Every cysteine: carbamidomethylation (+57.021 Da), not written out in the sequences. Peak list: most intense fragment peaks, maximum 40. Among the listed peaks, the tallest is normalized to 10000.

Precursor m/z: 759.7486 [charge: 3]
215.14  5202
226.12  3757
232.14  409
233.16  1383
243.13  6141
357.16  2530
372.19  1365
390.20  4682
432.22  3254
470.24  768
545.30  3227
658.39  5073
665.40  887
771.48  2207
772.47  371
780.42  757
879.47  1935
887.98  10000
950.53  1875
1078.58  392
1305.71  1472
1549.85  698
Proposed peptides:
1. ELFIPQMINLQAVDGVSFKK: 90%
PTMs: none; Chemical formula: C105H169N25O29S; Calculated mass: 2276.2239 Da; Mass error: +0.0 ppm; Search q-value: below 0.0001; Organism: Pseudomonas putida; Measured neutral mass: 2276.224 Da
Ions assigned: 215.14 a2, 226.12 int. PQ, 243.13 b2, 357.16 int. PQM, 372.19 b3-18, 390.20 b3, 470.24 int. IPQM, 665.40 y6, 780.42 y7, 879.47 y16-17^2, 887.98 y16^2, 950.53 y9, 1078.58 y10, 1305.71 y12, 1549.85 y14

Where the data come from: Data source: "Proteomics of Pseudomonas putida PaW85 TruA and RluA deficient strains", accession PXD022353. Organism(s): Pseudomonas putida KT2440. Experimental condition: strain: PaW85 (KT2440 isogenic); material: whole cells; genotype: rluA deletion; medium: M9 glucose + casamino acids; time: mid-log phase. Protease used: trypsin. MS/MS acquired on LTQ Orbitrap XL.